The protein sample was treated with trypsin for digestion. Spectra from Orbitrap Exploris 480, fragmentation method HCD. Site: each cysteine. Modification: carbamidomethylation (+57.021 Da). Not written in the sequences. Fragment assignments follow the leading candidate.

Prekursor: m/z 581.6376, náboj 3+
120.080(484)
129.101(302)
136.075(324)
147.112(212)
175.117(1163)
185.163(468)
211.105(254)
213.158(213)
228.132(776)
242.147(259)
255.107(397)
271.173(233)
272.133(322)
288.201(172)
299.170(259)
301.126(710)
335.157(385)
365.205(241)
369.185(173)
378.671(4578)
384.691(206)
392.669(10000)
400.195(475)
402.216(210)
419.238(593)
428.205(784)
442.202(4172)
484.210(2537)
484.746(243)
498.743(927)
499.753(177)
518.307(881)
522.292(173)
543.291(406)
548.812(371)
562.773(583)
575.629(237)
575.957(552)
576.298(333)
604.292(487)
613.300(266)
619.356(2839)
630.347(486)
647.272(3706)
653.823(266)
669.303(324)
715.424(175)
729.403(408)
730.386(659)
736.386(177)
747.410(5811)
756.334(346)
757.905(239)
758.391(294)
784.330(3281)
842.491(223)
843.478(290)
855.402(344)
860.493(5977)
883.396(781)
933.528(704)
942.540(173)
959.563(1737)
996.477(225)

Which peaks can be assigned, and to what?
136.075: Y immonium | 175.117: y1 | 185.163: int VI-CO | 213.158: int VI | 242.147: int IQ | 255.107: b2-NH3 | 271.173: y2-NH3 | 272.133: b2 | 288.201: y2 | 301.126: int YH | 365.205: y6-H2O²⁺ | 369.185: b3 | 392.669: b6²⁺ | 400.195: int YHV | 402.216: y3-NH3 | 419.238: y3 | 442.202: b7²⁺ | 484.210: b4 | 498.743: b8²⁺ | 518.307: y4 | 543.291: y13³⁺ | 548.812: y9²⁺ | 562.773: b9²⁺ | 575.629: precursor-H2O³⁺ | 575.957: precursor-NH3³⁺ | 604.292: b10-H2O²⁺ | 613.300: b10²⁺ | 619.356: y5 | 630.347: y10²⁺ | 647.272: b5 | 653.823: b11-H2O²⁺ | 729.403: y6-H2O | 730.386: y6-NH3 | 736.386: y12²⁺ | 747.410: y6 | 756.334: a6 | 784.330: b6 | 842.491: y7-H2O | 855.402: a7 | 860.493: y7 | 883.396: b7 | 942.540: y8-NH3 | 959.563: y8 | 996.477: b8

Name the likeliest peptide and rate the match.
DRPDYHVIQTVMLR
Confidence: 0.99
Could also be: none